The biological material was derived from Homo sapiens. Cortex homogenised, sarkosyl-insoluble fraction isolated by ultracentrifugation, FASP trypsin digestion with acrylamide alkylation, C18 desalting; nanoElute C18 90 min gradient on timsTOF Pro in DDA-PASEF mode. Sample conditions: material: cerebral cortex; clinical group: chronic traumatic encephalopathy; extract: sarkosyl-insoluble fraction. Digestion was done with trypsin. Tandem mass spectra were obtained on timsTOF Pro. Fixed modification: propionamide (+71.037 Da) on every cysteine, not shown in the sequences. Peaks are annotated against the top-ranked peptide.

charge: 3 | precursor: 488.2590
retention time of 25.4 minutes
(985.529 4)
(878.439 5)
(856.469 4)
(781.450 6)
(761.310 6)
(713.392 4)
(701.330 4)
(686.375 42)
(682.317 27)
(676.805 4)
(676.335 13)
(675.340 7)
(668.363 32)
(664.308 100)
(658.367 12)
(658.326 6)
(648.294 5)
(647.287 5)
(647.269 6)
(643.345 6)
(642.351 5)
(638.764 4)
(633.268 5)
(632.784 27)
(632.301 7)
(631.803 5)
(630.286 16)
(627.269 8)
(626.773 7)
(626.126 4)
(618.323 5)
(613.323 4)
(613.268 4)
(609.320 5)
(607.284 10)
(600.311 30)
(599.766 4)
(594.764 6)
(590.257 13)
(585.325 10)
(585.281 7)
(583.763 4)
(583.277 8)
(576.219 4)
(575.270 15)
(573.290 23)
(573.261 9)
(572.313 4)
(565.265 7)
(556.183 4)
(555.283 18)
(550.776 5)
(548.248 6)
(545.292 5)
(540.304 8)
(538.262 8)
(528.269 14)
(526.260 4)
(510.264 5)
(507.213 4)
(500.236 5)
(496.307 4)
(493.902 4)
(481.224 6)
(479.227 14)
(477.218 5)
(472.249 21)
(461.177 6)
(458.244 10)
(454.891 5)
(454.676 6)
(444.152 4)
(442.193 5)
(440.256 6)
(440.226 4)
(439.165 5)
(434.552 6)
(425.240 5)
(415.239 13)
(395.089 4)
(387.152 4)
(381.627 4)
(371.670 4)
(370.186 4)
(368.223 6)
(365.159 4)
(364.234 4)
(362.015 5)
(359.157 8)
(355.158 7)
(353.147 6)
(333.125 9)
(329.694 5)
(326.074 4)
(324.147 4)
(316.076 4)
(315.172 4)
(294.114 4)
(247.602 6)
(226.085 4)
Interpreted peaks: y4 = 479.227 | y5 +Q = 607.284 | y6 +G = 664.308 | y8 +TI = 878.439 | y12++ = 675.340 | b5 = 585.325 | b6 +T = 686.375 | b8 +IG = 856.469 | y5-NH3 = 590.257 | y6-CH4SO = 600.311 | y6-NH3 = 647.287 | y6-NH3++ = 324.147 | y7-CH4SO = 713.392 | y11-NH3++ = 609.320 | y12-CH4SO++ = 643.345 | b6-H2O = 668.363 | b7-H2O = 781.450 | internal-GQM[+15.9949] = 333.125 | internal-DKD = 359.157
Best hit: LDKDLTIGQM[+15.9949]QGK
Posterior probability: 99%
Formula: C61H107N17O22S | Theoretical neutral mass: 1461.7497 Da | Precursor mass error: +3.7 ppm | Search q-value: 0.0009 | Precursor neutral mass: 1461.755 Da